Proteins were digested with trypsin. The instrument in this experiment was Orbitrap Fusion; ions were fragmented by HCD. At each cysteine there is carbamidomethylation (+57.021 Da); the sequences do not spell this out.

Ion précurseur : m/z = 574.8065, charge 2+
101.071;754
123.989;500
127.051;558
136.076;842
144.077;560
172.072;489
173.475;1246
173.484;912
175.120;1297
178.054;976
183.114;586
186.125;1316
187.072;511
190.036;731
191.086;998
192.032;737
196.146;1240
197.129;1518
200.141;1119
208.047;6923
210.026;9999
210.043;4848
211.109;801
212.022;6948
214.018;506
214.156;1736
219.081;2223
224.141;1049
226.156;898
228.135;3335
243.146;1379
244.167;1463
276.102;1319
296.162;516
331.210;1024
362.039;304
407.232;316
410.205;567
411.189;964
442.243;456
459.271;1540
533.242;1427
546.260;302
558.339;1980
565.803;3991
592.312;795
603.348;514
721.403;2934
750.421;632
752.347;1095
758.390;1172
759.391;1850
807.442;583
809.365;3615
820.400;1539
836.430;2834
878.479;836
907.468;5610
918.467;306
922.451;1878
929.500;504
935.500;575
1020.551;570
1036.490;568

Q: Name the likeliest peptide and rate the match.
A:
* QLADYVQGVR	very strong

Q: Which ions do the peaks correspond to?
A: {"101.071": "a1", "136.076": "Imm-Y", "175.120": "y1", "214.156": "a2", "224.141": "b2-H2O", "296.162": "b3-NH3", "331.210": "y3", "410.205": "b4-H2O", "411.189": "b4-NH3", "442.243": "y4-NH3", "459.271": "y4", "558.339": "y5", "565.803": "prec-H2O^2", "721.403": "y6", "836.430": "y7", "907.468": "y8", "1020.551": "y9"}
Probable second peptide in the scan: LNLGCGQYPK/2 at m/z 575.29, with b2 228.135, y2 244.167, y3 407.232, y5 592.312, y6 752.347, y7 809.365, y8 922.451, y9 1036.490